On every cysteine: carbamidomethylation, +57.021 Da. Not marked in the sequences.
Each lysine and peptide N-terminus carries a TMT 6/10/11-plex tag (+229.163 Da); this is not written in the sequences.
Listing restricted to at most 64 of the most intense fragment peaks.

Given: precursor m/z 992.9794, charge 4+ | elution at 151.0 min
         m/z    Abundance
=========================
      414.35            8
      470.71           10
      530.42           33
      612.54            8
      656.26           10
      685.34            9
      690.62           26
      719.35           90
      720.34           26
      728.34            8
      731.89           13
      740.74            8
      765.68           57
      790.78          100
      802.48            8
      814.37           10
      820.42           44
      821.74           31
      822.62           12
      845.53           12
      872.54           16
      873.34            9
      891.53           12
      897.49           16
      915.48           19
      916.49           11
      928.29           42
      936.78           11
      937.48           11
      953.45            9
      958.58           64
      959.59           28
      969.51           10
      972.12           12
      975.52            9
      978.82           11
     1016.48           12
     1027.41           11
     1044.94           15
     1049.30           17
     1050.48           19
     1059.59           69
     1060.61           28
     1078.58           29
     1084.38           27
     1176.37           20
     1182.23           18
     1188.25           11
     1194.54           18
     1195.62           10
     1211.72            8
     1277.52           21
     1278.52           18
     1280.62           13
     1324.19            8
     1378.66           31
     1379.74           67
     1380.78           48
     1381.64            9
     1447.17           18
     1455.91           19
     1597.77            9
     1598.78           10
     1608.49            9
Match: SPAGTTTLTPSSQALTETPTSSDWQSTDATPTLTNSS
Reliability: tentative
What each peak is:
719.35,y7
820.42,y8
891.53,y9
1194.54,y12
414.35,b2
845.53,b7
958.58,b8
1059.59,b9
530.42,b9²⁺
765.68,b14²⁺
1324.19,b24²⁺
802.48,y8-H2O
720.34,y7 13C
959.59,b8 13C
1060.61,b9 13C
1195.62,y12 13C

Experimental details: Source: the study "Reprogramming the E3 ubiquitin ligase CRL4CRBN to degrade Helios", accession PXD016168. Species of origin: Homo sapiens. The sample was digested using trypsin. Instrument = Orbitrap Fusion Lumos; fragmentation = CID. Fragment tolerance: 0.5 m/z.